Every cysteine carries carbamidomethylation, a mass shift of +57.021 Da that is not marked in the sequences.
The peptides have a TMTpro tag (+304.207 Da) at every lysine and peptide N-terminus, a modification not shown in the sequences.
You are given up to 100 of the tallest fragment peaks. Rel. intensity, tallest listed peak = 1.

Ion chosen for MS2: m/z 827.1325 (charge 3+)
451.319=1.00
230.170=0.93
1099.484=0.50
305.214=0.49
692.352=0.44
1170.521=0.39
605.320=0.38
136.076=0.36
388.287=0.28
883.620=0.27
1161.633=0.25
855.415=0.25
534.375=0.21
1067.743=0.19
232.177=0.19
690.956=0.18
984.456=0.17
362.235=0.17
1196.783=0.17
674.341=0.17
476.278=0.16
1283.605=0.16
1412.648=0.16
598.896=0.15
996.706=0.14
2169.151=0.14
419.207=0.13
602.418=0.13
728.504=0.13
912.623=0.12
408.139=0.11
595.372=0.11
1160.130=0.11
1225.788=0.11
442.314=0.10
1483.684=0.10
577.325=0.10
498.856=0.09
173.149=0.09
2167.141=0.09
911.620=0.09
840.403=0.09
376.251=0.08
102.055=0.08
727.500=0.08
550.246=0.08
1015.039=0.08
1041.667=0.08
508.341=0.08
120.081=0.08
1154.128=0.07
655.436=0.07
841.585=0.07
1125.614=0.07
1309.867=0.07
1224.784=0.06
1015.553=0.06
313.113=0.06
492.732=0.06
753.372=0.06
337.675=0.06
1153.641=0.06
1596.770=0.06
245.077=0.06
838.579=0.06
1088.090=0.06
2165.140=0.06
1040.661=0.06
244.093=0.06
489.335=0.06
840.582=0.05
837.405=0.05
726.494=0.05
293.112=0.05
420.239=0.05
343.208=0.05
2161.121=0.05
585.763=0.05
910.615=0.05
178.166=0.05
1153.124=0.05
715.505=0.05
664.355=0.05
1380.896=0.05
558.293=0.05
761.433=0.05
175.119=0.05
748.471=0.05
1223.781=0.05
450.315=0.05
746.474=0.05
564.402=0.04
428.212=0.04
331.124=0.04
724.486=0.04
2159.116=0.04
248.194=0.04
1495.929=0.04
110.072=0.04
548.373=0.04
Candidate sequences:
* GNESYEDAIEALKK: firm, 99%
PTMs: only the fixed ones
Molecular formula: C91[13C]21H182N20[15N]6O35
Theoretical neutral mass: 2478.3788 Da
Matched intensity: 58%
Bonds covered: 13 of 13
Precursor neutral mass: 2478.376 Da
Order not fixed by the main ion series: none
Ion assignments: 102.055 (immonium E) | 136.076 (immonium Y) | 244.093 (NE internal) | 245.077 (ED internal) | 293.112 (YE internal) | 305.214 (tag ion) | 313.113 (NES-18 internal) | 331.124 (NES internal) | 362.235 (b1) | 408.139 (YED internal) | 442.314 (y2(2+)) | 451.319 (y1) | 476.278 (b2) | 498.856 (y3(2+)) | 534.375 (y4(2+)) | 577.325 (a3) | 598.896 (y5(2+)) | 605.320 (b3) | 655.436 (y6(2+)) | 664.355 (a4) | 674.341 (b4-18) | 690.956 (y7(2+)) | 692.352 (b4) | 746.474 (EALK internal) | 748.471 (y8(2+)) | 837.405 (b5-18) | 855.415 (b5) | 883.620 (y2) | 984.456 (b6) | 996.706 (y3) | 1015.039 (b13(2+)) | 1067.743 (y4) | 1099.484 (b7) | 1170.521 (b8) | 1196.783 (y5) | 1283.605 (b9) | 1309.867 (y6) | 1380.896 (y7) | 1412.648 (b10) | 1483.684 (b11) | 1495.929 (y8) | 1596.770 (b12)

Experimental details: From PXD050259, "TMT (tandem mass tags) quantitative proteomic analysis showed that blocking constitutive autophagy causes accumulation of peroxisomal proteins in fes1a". The sample derives from Arabidopsis thaliana. Conditions of this sample: material: seedlings; medium: MS solid medium. Protein cleavage by trypsin. Fragmentation: HCD; instrument: Q Exactive HF.